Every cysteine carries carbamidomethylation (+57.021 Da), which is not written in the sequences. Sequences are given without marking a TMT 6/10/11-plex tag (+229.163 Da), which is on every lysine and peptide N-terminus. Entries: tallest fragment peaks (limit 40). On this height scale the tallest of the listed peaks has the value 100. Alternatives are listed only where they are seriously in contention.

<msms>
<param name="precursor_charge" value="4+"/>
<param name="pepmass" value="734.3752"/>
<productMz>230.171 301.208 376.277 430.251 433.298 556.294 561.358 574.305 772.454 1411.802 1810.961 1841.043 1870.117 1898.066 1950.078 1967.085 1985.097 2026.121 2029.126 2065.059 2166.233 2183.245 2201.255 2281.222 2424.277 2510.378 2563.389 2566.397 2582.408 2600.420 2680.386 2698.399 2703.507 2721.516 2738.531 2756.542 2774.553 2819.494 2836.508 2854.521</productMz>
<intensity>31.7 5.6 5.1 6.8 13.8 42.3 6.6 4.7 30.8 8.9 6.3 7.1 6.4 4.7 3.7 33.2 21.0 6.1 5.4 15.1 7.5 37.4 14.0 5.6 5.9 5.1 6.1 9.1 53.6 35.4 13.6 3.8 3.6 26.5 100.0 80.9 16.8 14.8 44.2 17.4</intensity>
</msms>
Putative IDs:
  AEGSPS(+79.97)EGKKAEGS(+79.97)PNQGK - 55%
  AEGS(+79.97)PSEGKKAEGS(+79.97)PNQGK - 40%
Species: Homo sapiens
Observed mass: 2933.472 Da
Explained peaks (first sequence): y1 = 376.277; y2 = 433.298; y3 = 561.358; y5 = 772.454; b1 = 301.208; b2 = 430.251; b4 = 574.305; y12-H3PO4 = 1870.117; y12-H2O = 1950.078; b4-H2O = 556.294; b12-H3PO4 = 1841.043; b13-H3PO4 = 1898.066; b14-H3PO4 = 2065.059; whole tag = 230.171

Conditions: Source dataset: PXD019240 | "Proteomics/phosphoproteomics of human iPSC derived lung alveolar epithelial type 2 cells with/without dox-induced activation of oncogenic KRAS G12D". The sample was prepared from Homo sapiens. Experimental condition: strain: iPSC line with NKX2-1 GFP and SFTPC tdTomato reporters; material: iPSC-derived alveolar epithelial type 2 cells; genotype: doxycycline-inducible KRAS G12D in AAVS1; extract: phosphopeptide enrichment; tmt mix: doxycycline vs vehicle. The protease here was trypsin. Mass spectrometer used: Q Exactive HF-X. Multiply charged fragments may be listed at their singly charged m/z, since the data were charge-deconvoluted.